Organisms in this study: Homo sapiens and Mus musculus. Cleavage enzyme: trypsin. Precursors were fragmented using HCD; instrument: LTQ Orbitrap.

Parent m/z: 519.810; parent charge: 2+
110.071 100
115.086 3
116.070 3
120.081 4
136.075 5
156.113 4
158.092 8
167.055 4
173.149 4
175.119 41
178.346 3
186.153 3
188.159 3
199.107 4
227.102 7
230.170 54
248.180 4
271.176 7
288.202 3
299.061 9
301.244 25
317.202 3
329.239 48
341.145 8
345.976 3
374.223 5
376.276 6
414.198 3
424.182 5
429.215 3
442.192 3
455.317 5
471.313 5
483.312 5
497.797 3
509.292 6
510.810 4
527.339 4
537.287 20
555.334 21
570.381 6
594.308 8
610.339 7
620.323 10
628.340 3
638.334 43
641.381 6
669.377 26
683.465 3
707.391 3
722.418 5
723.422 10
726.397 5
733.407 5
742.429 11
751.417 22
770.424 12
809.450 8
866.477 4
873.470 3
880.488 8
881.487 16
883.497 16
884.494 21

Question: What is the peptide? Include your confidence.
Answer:
1) (+229.16)-SGYTLIR (near certain)

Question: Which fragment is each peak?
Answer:
175.12,y1
288.20,y2
722.42,y6
317.20,b1
374.22,b2
537.29,b3
638.33,b4
751.42,b5
158.09,y1-NH3
271.18,y2-NH3
620.32,b4-H2O
733.41,b5-H2O
509.29,a3
610.34,a4
723.42,a5
510.81,precursor-H2O++
136.08,imm. Y
230.17,tag ion

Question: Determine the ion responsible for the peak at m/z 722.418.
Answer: m/z 722.418 is assigned as y6, that is, the last 6 residues (GYTLIR), charge 1+.

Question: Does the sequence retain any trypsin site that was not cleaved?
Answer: None present.

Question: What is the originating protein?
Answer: V-type proton ATPase 116 kDa subunit a 2 (ATP6V0A2, Q9Y487, Homo sapiens), residues 686 to 692.

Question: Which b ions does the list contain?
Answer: b1, b2, b3, b4 and b5.